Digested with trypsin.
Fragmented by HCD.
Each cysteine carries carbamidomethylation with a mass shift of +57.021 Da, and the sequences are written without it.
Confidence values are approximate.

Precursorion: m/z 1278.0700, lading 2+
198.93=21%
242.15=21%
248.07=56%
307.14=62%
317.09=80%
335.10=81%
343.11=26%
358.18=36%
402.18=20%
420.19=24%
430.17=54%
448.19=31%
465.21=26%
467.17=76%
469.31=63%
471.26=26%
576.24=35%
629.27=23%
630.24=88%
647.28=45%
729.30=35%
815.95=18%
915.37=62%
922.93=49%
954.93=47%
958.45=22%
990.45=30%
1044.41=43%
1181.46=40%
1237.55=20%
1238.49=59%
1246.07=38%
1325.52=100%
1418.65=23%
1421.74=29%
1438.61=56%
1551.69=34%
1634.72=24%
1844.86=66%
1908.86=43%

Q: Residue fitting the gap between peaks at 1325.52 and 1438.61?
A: Measured gap 113.09 versus residue mass 113.08: a match to leucine or isoleucine (L/I).

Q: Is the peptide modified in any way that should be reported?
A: Affirmative: oxidation on M9.

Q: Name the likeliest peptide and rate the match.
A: CSSLQAPIM(ox)LLSGHEGEVYCCK
Estimated probability: 99%
Alternatives: none in contention

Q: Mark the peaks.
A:
int LQ 242.15
b2 248.07
y2 307.14
b3-H2O 317.09
b3 335.10
int PIM(ox) 358.18
a4 420.19
b4-H2O 430.17
b4 448.19
y3 467.17
int PIM(ox)L 471.26
b5 576.24
b6-H2O 629.27
y4 630.24
b6 647.28
y5 729.30
y7 915.37
y16-CH4SO++ 922.93
y16++ 954.93
y17-CH4SO++ 958.45
y17++ 990.45
y8 1044.41
y9 1181.46
y10 1238.49
precursor-CH4SO++ 1246.07
y11 1325.52
y12 1438.61
y13 1551.69
y14-CH4SO 1634.72
y16-CH4SO 1844.86
y16 1908.86

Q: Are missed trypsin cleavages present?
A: Zero.

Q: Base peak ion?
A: The ion observed at m/z 1325.52 is y11. It represents the last 11 residues (SGHEGEVYCCK), charge 1+.

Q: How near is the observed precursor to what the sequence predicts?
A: Compared with the calculated m/z (1278.0735), the error amounts to -2.7 ppm.

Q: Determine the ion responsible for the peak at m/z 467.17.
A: m/z: 467.17 | Ion: y3 | Description: the last 3 residues (CCK), charge 1+